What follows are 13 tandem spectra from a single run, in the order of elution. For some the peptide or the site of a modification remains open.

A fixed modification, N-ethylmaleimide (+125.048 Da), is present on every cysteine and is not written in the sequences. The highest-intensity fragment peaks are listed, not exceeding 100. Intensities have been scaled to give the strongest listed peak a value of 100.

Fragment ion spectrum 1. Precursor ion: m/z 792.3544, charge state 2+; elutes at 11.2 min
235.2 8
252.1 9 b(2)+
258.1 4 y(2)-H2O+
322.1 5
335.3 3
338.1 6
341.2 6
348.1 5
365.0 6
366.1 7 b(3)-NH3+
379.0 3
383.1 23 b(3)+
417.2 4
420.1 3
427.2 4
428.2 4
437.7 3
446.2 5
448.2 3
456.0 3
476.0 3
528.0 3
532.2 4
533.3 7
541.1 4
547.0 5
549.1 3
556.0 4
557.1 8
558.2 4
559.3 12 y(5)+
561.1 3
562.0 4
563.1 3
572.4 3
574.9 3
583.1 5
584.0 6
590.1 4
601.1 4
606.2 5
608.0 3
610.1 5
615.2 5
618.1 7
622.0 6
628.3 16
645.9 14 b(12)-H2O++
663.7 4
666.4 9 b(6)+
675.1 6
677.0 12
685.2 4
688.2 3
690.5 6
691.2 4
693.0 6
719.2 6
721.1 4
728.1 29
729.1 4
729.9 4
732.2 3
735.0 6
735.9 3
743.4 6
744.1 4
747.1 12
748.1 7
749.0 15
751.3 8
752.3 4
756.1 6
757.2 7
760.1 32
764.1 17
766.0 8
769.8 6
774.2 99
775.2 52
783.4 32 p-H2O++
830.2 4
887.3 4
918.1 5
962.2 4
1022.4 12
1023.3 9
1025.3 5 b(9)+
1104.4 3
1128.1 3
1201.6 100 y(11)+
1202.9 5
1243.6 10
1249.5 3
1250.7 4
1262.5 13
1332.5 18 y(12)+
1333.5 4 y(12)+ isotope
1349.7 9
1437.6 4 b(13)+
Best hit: NHMPGETEEPSVEK (very likely)

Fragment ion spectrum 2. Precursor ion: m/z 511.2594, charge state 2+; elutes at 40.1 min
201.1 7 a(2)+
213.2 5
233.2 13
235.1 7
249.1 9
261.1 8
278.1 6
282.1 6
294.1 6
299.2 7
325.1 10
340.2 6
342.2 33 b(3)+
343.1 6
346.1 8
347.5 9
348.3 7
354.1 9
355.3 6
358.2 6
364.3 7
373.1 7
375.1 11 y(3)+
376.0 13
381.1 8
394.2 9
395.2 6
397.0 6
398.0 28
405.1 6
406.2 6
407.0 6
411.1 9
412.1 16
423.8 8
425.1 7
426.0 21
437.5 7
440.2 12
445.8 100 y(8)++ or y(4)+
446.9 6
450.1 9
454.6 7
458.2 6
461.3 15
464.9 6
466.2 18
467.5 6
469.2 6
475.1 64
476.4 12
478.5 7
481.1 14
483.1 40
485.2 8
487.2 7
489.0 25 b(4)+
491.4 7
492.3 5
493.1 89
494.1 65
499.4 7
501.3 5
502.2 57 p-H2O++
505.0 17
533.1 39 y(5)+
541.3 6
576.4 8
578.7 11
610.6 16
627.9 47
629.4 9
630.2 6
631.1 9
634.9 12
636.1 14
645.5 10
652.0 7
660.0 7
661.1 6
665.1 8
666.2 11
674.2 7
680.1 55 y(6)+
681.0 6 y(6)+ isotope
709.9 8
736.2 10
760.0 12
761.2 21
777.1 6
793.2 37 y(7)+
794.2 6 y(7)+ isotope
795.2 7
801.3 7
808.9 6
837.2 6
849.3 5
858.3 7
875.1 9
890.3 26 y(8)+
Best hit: MPLFSAAER (likely)

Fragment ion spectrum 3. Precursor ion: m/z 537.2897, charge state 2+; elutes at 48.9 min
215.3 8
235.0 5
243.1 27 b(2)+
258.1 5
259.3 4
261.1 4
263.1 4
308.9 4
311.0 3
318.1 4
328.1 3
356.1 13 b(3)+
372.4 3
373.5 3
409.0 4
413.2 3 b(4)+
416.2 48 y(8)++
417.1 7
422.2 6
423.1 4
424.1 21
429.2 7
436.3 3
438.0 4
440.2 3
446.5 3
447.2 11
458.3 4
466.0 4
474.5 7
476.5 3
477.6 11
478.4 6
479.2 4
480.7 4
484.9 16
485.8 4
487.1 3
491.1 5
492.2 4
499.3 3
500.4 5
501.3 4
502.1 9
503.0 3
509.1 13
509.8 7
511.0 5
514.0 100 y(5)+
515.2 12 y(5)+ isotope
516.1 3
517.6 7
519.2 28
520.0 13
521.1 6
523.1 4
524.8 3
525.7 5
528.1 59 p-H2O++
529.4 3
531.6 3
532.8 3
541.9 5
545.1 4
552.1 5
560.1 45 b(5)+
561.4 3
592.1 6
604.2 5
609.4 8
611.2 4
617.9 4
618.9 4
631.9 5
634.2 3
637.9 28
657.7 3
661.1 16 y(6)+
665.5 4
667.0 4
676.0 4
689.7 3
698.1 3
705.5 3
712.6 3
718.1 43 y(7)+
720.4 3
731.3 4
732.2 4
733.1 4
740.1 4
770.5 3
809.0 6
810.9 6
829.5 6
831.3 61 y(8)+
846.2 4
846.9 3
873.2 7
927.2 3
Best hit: LEIGFPANGR (likely)

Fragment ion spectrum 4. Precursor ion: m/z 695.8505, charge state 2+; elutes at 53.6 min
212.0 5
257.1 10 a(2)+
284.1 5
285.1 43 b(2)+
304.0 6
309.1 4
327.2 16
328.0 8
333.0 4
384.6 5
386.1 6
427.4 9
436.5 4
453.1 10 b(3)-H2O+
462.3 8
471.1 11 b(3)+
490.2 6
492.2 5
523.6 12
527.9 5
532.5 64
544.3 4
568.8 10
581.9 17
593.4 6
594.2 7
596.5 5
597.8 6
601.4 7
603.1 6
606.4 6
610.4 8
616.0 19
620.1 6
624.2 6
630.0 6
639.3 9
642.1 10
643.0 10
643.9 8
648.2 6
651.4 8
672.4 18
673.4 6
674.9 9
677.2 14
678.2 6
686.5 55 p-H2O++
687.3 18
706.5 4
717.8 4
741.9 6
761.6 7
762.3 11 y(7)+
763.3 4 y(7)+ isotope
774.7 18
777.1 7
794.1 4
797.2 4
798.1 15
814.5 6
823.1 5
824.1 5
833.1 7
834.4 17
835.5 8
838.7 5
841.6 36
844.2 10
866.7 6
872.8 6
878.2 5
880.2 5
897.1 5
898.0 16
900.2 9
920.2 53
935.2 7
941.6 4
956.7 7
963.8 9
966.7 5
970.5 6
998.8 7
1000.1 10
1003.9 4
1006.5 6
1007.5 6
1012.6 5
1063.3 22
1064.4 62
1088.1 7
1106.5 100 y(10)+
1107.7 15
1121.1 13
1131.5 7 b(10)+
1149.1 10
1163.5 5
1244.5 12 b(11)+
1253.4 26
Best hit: HFWSAAATQMLK (very likely)

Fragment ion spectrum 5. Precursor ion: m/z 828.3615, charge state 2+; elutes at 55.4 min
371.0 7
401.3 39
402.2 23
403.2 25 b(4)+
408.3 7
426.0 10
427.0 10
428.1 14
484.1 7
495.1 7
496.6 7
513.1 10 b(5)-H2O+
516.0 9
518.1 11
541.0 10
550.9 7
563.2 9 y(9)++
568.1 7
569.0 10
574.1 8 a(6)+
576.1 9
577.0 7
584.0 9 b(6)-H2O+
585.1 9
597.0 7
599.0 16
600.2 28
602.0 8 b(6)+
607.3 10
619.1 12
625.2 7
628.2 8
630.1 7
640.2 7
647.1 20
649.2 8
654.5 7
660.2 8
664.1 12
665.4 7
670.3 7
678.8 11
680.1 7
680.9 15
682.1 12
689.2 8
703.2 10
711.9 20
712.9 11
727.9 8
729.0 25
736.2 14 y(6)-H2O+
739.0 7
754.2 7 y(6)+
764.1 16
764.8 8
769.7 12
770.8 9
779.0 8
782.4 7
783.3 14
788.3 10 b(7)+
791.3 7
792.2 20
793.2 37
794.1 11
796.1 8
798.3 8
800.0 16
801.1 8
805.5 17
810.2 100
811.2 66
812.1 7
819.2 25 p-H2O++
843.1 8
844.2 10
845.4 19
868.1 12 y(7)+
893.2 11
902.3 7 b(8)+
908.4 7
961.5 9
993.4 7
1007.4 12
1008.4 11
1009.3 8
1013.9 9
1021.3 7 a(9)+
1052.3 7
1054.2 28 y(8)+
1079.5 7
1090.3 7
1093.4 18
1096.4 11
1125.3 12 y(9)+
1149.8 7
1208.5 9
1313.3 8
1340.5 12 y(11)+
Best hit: DTVSQAWNFDDTEK (likely)

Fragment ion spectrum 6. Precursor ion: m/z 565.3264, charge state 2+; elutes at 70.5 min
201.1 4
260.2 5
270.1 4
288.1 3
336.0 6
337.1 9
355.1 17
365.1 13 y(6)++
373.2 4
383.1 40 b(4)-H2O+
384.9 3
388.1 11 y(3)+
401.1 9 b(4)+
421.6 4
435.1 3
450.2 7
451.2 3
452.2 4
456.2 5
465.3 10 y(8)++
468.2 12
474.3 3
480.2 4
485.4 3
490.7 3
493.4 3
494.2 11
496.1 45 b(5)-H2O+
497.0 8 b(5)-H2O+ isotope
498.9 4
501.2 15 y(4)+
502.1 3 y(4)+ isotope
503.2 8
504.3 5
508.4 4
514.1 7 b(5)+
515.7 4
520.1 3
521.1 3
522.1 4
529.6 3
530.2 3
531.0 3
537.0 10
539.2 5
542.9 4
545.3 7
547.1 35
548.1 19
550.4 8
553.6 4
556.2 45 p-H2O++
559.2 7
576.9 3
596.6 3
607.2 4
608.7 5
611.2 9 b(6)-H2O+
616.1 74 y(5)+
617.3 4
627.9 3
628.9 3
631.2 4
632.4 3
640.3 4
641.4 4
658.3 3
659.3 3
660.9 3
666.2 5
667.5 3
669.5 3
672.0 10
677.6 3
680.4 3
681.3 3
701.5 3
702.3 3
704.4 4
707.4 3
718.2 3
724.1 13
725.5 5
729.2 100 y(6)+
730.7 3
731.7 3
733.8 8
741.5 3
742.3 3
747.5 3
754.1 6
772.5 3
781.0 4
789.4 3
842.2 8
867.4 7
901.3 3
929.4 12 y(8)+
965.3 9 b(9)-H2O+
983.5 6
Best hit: EASIIDIQLK (near certain)

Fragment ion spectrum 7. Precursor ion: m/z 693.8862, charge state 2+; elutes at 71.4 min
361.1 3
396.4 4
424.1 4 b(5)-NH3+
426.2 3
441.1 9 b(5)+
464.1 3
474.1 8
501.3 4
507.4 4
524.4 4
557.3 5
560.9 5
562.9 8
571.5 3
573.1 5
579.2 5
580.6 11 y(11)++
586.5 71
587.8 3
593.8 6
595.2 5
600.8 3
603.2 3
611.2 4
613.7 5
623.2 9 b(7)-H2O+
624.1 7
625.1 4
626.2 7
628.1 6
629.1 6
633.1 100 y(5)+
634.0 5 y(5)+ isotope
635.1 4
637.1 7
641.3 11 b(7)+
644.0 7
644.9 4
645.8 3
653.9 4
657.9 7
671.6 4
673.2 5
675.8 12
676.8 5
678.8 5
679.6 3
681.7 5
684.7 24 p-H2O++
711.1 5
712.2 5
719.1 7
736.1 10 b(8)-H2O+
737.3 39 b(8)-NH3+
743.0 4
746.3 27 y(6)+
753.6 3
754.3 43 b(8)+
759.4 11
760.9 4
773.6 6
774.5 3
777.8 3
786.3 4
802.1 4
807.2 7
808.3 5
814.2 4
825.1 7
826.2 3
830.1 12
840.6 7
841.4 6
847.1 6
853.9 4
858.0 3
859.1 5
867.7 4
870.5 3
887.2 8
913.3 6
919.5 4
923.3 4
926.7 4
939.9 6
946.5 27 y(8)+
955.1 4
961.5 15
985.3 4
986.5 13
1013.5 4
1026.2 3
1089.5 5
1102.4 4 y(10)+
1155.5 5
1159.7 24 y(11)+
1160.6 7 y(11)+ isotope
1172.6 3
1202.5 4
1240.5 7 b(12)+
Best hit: NIGGVSILPPYEK (likely)

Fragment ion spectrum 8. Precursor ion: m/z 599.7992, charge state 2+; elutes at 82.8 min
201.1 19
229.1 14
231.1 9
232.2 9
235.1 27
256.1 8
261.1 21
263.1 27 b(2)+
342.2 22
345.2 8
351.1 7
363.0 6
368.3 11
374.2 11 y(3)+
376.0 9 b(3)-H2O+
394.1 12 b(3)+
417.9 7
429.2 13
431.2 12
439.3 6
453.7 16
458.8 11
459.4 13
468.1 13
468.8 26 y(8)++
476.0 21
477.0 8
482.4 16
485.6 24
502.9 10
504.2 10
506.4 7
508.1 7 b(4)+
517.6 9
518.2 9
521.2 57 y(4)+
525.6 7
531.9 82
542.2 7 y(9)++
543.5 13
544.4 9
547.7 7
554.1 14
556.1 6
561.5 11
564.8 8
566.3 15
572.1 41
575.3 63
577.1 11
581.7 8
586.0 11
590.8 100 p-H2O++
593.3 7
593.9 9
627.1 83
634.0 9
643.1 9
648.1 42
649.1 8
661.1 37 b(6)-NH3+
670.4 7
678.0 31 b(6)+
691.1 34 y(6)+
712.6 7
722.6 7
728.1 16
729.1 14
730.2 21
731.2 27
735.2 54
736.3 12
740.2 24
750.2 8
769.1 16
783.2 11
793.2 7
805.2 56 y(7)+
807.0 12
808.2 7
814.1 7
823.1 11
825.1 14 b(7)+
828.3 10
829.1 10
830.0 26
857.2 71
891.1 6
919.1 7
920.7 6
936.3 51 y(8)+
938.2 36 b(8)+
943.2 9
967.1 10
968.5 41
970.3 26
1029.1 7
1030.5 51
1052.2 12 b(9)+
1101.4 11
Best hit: DFMNGIFINK (near certain)

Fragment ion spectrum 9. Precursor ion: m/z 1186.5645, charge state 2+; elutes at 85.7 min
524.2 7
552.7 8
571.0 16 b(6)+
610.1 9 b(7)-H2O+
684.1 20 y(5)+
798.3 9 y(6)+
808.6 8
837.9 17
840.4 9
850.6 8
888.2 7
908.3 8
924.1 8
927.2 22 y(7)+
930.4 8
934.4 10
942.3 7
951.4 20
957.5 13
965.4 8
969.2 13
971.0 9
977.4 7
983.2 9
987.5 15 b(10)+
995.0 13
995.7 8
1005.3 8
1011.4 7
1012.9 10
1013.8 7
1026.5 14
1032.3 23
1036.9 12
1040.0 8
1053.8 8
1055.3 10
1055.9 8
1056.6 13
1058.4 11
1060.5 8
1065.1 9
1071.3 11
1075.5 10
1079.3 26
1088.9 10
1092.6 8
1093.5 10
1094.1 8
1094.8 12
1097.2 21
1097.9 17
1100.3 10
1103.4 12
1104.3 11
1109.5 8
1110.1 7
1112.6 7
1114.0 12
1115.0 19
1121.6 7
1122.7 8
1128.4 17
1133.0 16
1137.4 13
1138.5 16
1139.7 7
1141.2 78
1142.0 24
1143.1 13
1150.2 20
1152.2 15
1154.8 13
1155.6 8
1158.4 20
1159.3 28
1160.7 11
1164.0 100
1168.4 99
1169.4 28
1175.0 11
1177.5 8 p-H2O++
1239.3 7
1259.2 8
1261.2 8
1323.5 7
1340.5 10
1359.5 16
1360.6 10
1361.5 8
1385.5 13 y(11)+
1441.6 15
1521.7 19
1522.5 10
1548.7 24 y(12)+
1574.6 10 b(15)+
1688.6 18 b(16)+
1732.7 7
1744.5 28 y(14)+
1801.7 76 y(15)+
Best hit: IASDAIGPVYSELEENPNYYK (near certain)

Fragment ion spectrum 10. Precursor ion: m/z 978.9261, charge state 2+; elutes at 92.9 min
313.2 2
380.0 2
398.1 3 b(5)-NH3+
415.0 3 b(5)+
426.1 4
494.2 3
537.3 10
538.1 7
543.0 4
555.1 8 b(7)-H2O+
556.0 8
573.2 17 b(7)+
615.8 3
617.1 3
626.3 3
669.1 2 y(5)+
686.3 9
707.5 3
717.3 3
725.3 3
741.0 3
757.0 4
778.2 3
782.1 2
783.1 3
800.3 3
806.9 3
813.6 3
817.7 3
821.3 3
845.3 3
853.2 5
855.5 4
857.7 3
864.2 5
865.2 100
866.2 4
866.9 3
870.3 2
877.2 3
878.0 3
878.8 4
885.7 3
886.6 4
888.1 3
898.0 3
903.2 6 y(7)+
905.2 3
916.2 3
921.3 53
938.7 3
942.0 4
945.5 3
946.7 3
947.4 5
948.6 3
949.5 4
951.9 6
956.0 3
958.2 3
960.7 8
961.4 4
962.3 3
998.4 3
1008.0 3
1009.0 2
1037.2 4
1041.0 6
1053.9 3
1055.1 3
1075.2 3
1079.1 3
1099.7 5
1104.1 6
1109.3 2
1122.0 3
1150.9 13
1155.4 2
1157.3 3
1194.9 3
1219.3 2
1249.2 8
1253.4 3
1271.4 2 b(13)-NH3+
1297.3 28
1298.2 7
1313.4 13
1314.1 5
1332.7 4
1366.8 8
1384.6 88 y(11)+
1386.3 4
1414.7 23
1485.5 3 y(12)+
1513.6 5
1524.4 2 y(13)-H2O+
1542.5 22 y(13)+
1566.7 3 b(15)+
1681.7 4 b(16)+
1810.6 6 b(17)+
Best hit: GSGNVGTPGCVSFMFDEK (near certain)

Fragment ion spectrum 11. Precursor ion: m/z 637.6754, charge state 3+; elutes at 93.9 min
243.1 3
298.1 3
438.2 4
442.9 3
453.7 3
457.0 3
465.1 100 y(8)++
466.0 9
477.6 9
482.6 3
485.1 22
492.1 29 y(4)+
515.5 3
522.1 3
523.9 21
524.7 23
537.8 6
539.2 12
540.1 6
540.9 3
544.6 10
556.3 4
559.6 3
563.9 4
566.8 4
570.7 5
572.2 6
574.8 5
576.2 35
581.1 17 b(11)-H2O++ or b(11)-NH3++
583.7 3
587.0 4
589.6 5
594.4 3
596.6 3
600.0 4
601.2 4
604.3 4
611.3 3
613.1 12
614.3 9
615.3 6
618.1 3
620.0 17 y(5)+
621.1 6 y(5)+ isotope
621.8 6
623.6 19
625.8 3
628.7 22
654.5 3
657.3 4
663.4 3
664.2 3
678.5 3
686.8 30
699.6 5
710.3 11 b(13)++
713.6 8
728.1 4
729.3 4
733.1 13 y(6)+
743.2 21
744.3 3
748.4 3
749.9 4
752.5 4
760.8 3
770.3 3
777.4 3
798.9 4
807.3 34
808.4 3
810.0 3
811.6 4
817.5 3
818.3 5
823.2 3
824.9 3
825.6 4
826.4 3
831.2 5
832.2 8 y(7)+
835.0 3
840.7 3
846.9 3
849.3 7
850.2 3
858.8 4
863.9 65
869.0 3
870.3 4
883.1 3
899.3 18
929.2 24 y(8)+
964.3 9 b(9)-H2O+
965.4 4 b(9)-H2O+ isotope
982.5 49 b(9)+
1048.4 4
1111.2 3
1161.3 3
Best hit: EIADHLFGVPVIQPGYR (very likely)

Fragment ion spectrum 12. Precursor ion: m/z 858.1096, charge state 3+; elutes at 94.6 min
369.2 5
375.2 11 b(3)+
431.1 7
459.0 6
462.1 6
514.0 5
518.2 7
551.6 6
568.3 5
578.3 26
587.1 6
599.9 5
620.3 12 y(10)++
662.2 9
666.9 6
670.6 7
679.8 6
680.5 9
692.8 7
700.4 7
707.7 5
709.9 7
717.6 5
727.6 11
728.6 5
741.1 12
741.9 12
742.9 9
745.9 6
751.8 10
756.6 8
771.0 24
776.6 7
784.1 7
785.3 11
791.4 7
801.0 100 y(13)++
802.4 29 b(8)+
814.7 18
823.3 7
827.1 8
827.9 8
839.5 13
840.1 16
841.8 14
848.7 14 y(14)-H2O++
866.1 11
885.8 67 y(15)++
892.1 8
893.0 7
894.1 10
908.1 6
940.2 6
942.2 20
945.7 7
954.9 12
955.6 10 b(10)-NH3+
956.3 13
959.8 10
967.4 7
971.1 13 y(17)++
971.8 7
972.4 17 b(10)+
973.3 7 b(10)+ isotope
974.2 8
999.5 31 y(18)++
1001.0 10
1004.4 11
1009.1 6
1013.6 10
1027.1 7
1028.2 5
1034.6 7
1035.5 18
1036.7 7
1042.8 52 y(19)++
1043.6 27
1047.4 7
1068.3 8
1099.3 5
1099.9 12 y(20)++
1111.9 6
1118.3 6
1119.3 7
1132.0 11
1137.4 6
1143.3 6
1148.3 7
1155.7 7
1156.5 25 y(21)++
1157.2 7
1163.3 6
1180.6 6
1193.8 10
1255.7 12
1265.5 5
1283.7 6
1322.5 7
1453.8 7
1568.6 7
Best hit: FINLSGGIGIPYTPDQEPNDIRR (near certain)

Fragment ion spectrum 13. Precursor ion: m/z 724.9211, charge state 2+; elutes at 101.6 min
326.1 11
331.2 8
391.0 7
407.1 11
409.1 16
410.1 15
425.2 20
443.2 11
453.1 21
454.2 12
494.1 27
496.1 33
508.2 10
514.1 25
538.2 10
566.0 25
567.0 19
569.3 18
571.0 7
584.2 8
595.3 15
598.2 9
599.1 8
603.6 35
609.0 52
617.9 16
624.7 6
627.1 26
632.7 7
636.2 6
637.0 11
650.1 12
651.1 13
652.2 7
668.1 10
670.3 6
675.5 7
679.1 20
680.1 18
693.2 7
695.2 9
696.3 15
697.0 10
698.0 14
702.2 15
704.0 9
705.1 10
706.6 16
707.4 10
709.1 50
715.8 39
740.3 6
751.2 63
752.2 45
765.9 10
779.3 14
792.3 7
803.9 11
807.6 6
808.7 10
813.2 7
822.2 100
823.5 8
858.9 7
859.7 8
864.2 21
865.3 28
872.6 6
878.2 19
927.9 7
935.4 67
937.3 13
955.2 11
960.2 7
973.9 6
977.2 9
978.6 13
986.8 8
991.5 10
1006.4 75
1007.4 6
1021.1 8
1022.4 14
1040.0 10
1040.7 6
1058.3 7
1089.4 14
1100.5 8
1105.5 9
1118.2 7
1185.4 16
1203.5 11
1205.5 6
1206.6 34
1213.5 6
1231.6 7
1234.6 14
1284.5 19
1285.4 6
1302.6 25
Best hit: no reliable match

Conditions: Proteolytic enzyme: trypsin. Data were collected with CID fragmentation on Orbitrap Fusion Lumos. Low-resolution MS/MS; allow 0.5 m/z on fragment masses.